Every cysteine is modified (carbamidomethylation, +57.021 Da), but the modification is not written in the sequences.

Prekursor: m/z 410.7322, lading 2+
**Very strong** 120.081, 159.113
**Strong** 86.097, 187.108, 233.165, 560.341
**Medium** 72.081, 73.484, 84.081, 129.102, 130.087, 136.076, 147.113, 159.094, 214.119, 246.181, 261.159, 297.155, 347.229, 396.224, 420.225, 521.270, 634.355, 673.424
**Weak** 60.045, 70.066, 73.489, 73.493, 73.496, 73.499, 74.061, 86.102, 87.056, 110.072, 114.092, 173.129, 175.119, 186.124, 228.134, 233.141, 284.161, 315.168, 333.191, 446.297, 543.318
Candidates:
- SVLTSWK: 0.98
Mods: none
Chemical formula: C38H61N9O11
Monoisotopic mass: 819.4491 Da
Mass error: +1.0 ppm
Matched intensity: 45%
Bond coverage: 5 of 6
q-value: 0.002
Taxon: Nematostella vectensis
Measured neutral mass: 819.450 Da
Stretches of unproven order: S1-V2
Matched peaks: 60.045 is a(1), 72.081 is immonium V, 74.061 is immonium T, 84.081 is immonium K-NH3, 86.097 is immonium L/I, 129.102 is y(1)-H2O, 130.087 is y(1)-NH3, 147.113 is y(1), 159.094 is immonium W, 159.113 is a(2), 187.108 is b(2), 333.191 is y(2), 420.225 is y(3), 521.270 is y(4), 634.355 is y(5)

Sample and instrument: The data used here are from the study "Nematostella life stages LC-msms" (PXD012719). The biological source of the sample is Nematostella vectensis. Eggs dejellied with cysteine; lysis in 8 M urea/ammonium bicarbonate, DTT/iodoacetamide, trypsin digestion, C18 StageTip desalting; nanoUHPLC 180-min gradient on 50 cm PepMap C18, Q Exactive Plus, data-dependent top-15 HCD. Digestion enzyme: trypsin. Fragmentation was done with HCD.